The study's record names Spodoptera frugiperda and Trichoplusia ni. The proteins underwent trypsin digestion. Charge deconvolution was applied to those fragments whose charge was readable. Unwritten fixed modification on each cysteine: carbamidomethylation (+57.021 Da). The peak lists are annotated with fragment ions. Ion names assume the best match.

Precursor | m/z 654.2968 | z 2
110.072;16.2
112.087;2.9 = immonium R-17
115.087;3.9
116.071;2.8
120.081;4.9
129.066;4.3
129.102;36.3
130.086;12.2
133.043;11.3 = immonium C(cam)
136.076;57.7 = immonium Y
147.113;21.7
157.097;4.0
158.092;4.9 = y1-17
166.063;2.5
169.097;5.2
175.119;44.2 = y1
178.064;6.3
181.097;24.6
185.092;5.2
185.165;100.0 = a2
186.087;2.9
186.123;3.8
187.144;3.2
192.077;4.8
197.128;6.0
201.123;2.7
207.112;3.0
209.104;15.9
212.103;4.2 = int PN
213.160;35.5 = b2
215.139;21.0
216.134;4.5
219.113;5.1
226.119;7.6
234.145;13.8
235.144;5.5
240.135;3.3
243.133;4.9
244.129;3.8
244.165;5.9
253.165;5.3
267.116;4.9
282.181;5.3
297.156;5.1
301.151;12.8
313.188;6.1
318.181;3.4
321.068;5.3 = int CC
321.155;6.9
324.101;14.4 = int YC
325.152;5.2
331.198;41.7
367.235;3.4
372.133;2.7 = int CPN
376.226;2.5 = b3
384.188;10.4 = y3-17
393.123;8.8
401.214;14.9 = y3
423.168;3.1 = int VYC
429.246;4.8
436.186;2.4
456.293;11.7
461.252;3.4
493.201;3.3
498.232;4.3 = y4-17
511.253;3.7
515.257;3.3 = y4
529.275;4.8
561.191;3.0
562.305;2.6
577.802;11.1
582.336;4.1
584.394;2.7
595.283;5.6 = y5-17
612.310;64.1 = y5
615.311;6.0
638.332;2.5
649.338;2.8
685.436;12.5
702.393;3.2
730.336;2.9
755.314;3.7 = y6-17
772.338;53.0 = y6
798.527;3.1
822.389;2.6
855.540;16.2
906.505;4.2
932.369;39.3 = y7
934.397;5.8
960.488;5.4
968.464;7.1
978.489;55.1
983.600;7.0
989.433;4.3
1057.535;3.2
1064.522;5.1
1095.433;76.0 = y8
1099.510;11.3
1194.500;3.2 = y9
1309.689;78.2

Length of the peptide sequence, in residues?
The peptide is 10 residues long.

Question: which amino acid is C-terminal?
R (arginine).

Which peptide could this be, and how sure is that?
{"LVYCCPNPER": "99%"}

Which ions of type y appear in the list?
y1, y3, y4, y5, y6, y7, y8 and y9.

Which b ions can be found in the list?
b2 and b3.

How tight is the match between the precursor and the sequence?
Compared with the calculated m/z (654.2972), the error amounts to -0.6 ppm.

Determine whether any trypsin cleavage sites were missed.
No, none.